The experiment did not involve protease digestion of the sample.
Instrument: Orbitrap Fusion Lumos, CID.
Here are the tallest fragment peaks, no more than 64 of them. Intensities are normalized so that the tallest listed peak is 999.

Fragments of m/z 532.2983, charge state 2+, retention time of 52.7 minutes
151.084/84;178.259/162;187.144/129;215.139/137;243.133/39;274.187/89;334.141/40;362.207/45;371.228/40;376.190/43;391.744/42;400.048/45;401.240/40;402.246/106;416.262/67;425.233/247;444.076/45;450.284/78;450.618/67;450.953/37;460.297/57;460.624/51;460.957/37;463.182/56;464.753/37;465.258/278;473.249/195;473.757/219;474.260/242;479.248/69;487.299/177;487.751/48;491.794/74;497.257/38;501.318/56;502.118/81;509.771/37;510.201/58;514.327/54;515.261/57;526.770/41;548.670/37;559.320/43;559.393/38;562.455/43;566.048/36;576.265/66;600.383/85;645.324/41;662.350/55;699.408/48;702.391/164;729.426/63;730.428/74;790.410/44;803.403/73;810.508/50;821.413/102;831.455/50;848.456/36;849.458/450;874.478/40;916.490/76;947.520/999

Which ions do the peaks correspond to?
- a(2), 187.144
- b(2), 215.139
- y(2), 274.187
- b(3), 362.207
- y(3), 402.246
- y(7) 2+, 425.233
- b(8)-H2O 2+, 464.753
- b(8) 2+, 473.757
- b(8) 2+ 13C, 474.260
- y(4), 501.318
- b(6)-NH3, 645.324
- b(6), 662.350
- y(6), 702.391
- b(7), 790.410
- y(7)-H2O, 831.455
- y(7), 849.458

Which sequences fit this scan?
TLFSNVQRV, 99%

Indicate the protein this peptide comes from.
Rho guanine nucleotide exchange factor 15 (ARHGEF15, O94989), residues 460 to 468.

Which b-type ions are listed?
b2, b3, b6, b7 and b8.

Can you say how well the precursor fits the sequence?
The theoretical value, m/z 532.2984, yields a relative error of -0.1 ppm.

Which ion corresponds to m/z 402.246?
m/z 402.246 is y(3): the last 3 residues (QRV), charge 1+.